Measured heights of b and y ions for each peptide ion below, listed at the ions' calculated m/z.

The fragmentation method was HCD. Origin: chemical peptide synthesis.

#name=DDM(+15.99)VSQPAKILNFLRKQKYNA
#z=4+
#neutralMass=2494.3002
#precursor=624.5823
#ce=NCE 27
m/e, relative abundance %, Annotation
204.098, 3, y2
231.061, 24, b2
378.097, 31, b3
477.165, 8, b4
545.995, 4, y13(3+)
564.197, 3, b5
584.335, 5, y9(2+)
641.357, 10, y10(2+)
644.711, 5, y16(3+)
673.721, 100, y17(3+)
697.899, 7, y11(2+)
706.744, 66, y18(3+)
751.410, 5, y6
754.441, 10, y12(2+)
755.756, 52, y19(3+)
764.744, 5, b19(3+)
794.098, 25, y20(3+)
818.488, 8, y13(2+)
872.956, 6, b15(2+)
902.533, 18, y15(2+)
END

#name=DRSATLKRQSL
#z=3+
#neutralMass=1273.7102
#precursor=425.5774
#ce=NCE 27
m/e, relative abundance %, Annotation
132.102, 29, y1
219.134, 17, y2
266.130, 10, b5(2+)
272.135, 4, b2
316.198, 40, y5(2+)
322.672, 3, b6(2+)
347.193, 7, y3
359.167, 8, b3
372.740, 35, y6(2+)
423.264, 13, y7(2+)
430.204, 48, b4
458.782, 5, y8(2+)
464.770, 26, b8(2+)
502.298, 23, y9(2+)
503.294, 73, y4
528.799, 30, b9(2+)
531.252, 100, b5
572.315, 48, b10(2+)
631.389, 73, y5
644.336, 36, b6
744.473, 18, y6
END

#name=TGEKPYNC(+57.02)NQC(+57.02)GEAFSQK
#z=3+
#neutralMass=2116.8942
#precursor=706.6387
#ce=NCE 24
m/e, relative abundance %, Annotation
147.113, 15, y1
159.076, 16, b2
275.171, 8, y2
288.119, 13, b3
362.203, 44, y3
416.214, 13, b4
463.705, 12, y8(2+)
475.705, 11, b8(2+)
509.272, 27, y4
527.735, 18, y9(2+)
532.727, 25, b9(2+)
580.309, 29, y5
596.756, 50, b10(2+)
664.772, 13, y11(2+)
676.330, 17, b6
676.772, 18, b11(2+)
709.352, 15, y6
766.373, 100, y7
769.804, 10, b13(2+)
790.373, 33, b7
851.851, 24, y14(2+)
915.898, 10, y15(2+)
926.404, 89, y8
950.404, 11, b8
980.420, 9, y16(2+)
1054.462, 18, y9
1064.447, 21, b9
1192.505, 10, b10
END

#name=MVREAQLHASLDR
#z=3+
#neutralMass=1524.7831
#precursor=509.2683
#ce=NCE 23
m/e, relative abundance %, Annotation
175.119, 31, y1
349.683, 54, y6(2+)
358.181, 6, b6(2+)
387.217, 3, b3
406.225, 11, y7(2+)
414.723, 6, b7(2+)
483.253, 90, b8(2+)
490.262, 44, y4
505.773, 19, y9(2+)
516.260, 8, b4
518.771, 54, b9(2+)
561.299, 100, y5
562.287, 22, b10(2+)
618.830, 5, b11(2+)
648.344, 4, y11(2+)
676.343, 65, b12(2+)
697.879, 5, y12(2+)
698.358, 30, y6
715.356, 24, b6
828.440, 46, b7
END

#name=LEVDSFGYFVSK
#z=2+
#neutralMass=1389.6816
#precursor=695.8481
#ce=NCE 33
m/e, relative abundance %, Annotation
147.113, 22, y1
234.145, 21, y2
243.134, 100, b2
333.213, 11, y3
342.202, 5, b3
480.282, 18, y4
643.345, 5, y5
700.366, 26, y6
847.435, 13, y7
934.467, 25, y8
1049.494, 27, y9
1148.562, 32, y10
END

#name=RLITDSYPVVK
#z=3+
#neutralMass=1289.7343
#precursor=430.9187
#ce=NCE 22
m/e, relative abundance %, Annotation
147.113, 5, y1
192.142, 1, b3(2+)
221.655, 31, y4(2+)
242.666, 2, b4(2+)
246.181, 10, y2
270.192, 8, b2
300.179, 1, b5(2+)
303.186, 4, y5(2+)
343.695, 3, b6(2+)
345.250, 4, y3
346.703, 2, y6(2+)
383.277, 35, b3
404.216, 1, y7(2+)
442.302, 100, y4
454.740, 2, y8(2+)
473.753, 2, b8(2+)
484.324, 11, b4
599.351, 24, b5
605.366, 14, y5
686.383, 44, b6
692.398, 20, y6
807.425, 12, y7
849.446, 9, b7
908.472, 2, y8
1045.568, 1, b9
END

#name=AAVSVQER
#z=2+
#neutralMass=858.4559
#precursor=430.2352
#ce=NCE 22
m/e, relative abundance %, Annotation
143.081, 17, b2
175.119, 3, y1
242.150, 17, b3
266.148, 2, y4(2+)
304.162, 3, y2
309.664, 2, y5(2+)
329.182, 6, b4
359.198, 50, y6(2+)
394.717, 4, y7(2+)
428.250, 2, b5
432.220, 20, y3
531.289, 22, y4
618.321, 100, y5
717.389, 36, y6
788.426, 3, y7
END

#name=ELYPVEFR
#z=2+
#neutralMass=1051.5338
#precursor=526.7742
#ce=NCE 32
m/e, relative abundance %, Annotation
175.119, 4, y1
243.134, 23, b2
275.653, 1, y4(2+)
322.187, 15, y2
324.179, 51, y5(2+)
405.711, 8, y6(2+)
451.230, 13, y3
503.250, 1, b4
550.298, 14, y4
647.351, 100, y5
810.414, 24, y6
923.499, 1, y7
END

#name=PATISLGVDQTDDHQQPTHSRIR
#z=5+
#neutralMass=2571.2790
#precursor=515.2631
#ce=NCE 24
m/e, relative abundance %, Annotation
169.097, 1, b2
175.119, 1, y1
270.145, 3, b3
334.701, 1, y5(2+)
383.229, 3, b4
420.562, 1, y10(3+)
433.751, 3, y7(2+)
458.904, 4, y11(3+)
470.261, 14, b5
497.247, 8, y12(3+)
497.781, 2, y8(2+)
530.929, 29, y13(3+)
561.810, 2, y9(2+)
573.615, 15, y14(3+)
583.345, 2, b6
611.958, 100, y15(3+)
630.339, 4, y10(2+)
640.366, 16, b7
644.981, 10, y16(3+)
663.988, 36, y17(3+)
687.853, 3, y11(2+)
701.682, 2, y18(3+)
739.435, 1, b8
745.366, 3, y12(2+)
795.890, 6, y13(2+)
854.462, 1, b9
859.919, 1, y14(2+)
917.433, 2, y15(2+)
END